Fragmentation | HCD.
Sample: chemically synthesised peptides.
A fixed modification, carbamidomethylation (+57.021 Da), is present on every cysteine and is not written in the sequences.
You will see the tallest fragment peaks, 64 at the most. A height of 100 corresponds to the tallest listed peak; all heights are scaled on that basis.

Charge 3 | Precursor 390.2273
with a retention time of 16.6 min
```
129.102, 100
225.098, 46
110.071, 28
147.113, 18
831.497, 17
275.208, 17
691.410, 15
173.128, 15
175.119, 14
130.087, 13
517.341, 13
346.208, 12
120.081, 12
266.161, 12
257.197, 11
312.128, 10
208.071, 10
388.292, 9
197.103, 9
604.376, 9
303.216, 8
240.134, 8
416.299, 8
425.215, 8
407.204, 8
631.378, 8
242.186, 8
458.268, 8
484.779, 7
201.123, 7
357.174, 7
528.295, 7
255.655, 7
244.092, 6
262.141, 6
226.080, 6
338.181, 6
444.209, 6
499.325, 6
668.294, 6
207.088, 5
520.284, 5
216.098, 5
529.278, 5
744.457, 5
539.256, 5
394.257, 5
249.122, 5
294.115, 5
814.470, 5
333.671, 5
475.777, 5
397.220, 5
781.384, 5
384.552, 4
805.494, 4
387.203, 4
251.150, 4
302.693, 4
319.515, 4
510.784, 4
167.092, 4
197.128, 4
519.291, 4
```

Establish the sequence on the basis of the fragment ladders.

The precursor m/z of 390.2273 at charge 3+ translates to a neutral mass of 1167.660 Da.

y ladder, starting at 19.018 for water plus a proton, read from the C-terminus:
y1 147.113: +128.095 = K
y2 275.208: +128.095 = K
y3 388.292: +113.084 = L/I
y4 517.341: +129.049 = E
y5 631.378: +114.037 = N
y6 744.457: +113.079 = L/I
y7 831.497: +87.040 = S
From: last y ion; to: whole peptide (MH+); difference: 337.17 = residues left unassigned

b series read N-terminus first; origin at a proton (1.007):
b2 201.123: +200.116 = tentatively L/I + S, or T + V, order unknown
b3 338.181: +137.058 = H
b4 425.215: +87.034 = S
b 781.384: +356.169 = residues left unassigned
Step from the last b ion to MH+ less water: 369.27 = residues left unassigned

That gives (200.116 Da)HSLNELKK; these steps do not settle the rest. I and L are not distinguished.

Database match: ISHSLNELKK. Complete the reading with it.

200.116: IS, 200.116 by calculation
The peptide's calculated mass is 1167.661 Da.

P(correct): 0.99
Marked peaks: 129.102 = y1-H2O, 110.071 = imm(H), 147.113 = y1, 831.497 = y7, 275.208 = y2, 173.128 = a2, 130.087 = y1-NH3, 517.341 = y4, 257.197 = y2-H2O, 312.128 = int SHS, 388.292 = y3, 425.215 = b4, 407.204 = b4-H2O, 631.378 = y5, 484.779 = y8(2+), 201.123 = b2, 357.174 = int LNE, 528.295 = y9(2+), 338.181 = b3, 444.209 = int SLNE, 499.325 = y4-H2O, 520.284 = b5-H2O, 744.457 = y6, 814.470 = y7-NH3, 475.777 = y8-H2O(2+), 397.220 = a4, 781.384 = b7, 384.552 = p-NH3(3+), 519.291 = y9-H2O(2+)